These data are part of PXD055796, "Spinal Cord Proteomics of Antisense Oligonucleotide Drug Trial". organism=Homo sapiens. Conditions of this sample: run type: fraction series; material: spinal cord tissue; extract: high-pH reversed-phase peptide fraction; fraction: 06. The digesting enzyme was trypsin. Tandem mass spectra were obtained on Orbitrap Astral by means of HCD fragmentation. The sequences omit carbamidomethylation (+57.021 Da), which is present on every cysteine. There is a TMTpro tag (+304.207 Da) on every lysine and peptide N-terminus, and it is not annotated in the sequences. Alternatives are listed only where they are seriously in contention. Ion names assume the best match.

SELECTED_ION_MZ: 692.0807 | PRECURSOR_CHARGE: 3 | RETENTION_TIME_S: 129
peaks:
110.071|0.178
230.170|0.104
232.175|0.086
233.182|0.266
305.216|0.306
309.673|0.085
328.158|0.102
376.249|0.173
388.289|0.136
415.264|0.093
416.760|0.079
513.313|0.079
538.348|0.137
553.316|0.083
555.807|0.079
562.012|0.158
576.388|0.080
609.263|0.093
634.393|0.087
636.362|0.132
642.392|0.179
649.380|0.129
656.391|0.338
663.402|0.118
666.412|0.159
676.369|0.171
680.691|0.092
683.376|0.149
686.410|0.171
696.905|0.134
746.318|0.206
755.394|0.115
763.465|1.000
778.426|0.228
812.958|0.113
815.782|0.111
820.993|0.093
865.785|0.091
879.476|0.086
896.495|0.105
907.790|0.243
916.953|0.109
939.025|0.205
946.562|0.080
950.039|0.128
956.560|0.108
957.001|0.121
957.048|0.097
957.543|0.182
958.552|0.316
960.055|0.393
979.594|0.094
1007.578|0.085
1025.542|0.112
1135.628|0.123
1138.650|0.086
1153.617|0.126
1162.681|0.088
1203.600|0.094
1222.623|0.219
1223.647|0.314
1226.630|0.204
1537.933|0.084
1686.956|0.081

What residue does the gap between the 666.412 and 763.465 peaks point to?
The difference is 97.053, which corresponds to proline (P), residue mass 97.053.

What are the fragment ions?
538.348	y2 +SK
666.412	y4 +GA
763.465	y5 +P
376.249	b1 +A
649.380	b4 +SSV
778.426	b5 +E
879.476	b6 +T
656.391	b7++ +K
686.410	prec-NH3+++
663.402	int(ETK)
305.216	whole tag

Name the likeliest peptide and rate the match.
ASSVETKPGASK
Assignment confidence: very high